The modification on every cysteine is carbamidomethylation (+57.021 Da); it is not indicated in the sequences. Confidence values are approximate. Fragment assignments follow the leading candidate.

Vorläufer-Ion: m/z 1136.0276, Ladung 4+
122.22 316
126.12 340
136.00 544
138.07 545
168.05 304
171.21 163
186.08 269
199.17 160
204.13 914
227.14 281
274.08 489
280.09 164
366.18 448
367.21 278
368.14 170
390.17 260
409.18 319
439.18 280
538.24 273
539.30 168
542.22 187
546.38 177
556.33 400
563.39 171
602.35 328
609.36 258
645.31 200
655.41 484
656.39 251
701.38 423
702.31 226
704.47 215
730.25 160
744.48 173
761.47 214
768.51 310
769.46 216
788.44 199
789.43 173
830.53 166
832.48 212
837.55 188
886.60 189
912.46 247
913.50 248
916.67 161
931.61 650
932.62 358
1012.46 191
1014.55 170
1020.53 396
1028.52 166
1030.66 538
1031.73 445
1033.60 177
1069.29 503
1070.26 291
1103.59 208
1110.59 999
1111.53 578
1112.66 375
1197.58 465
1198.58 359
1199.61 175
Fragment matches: -
ID: unknown
Precursor neutral mass: 4540.081 Da

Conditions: The biological source of the sample is Homo sapiens. Experimental condition: material: formalin-fixed paraffin-embedded brain tissue; clinical group: normal brain. The data come from Orbitrap Fusion Lumos. Fragment masses are of low resolution, good to about 0.5 m/z.